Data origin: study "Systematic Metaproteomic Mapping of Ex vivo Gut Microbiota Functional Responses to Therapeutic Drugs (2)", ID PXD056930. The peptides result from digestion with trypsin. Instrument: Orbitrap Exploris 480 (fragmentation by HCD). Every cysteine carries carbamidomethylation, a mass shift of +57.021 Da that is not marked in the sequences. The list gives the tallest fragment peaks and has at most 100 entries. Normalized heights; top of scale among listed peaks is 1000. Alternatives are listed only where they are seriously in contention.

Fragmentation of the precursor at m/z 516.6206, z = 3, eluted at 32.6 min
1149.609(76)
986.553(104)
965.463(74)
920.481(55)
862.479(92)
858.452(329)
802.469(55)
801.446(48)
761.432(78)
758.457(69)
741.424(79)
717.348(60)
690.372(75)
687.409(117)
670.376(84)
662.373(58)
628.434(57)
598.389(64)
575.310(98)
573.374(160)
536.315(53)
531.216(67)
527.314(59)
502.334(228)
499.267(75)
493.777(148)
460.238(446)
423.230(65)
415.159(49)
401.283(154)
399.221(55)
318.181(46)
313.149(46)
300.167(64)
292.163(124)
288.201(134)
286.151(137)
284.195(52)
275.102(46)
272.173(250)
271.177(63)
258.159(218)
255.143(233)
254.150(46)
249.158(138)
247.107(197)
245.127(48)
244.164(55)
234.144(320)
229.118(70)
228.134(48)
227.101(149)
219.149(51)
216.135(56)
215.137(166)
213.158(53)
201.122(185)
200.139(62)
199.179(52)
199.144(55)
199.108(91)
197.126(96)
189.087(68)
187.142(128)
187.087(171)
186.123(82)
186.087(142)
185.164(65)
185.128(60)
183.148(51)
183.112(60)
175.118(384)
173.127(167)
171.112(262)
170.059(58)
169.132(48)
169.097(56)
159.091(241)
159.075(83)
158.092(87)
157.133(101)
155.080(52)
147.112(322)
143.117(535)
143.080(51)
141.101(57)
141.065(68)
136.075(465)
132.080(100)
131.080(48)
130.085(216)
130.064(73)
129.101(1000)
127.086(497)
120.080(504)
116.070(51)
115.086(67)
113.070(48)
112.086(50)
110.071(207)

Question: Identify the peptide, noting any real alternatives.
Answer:
- VWIYKGEVLPESK (prob. 0.99)

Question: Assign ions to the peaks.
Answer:
mz,ion
147.11,y1
234.14,y2
460.24,y4
858.45,y8
986.55,y9
493.78,y9++
1149.61,y10
575.31,y10++
286.15,b2
129.10,y1-H2O
130.09,y1-NH3
216.14,y2-H2O
258.16,a2
399.22,internal-GEVL
136.08,immonium Y
159.09,immonium W

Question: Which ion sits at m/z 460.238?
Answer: The identity of the m/z 460.238 peak is y4: the last 4 residues (PESK), charge 1+.

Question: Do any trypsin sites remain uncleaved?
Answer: Missed after K5; count 1.

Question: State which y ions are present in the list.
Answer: y1, y2, y4, y8, y9 and y10.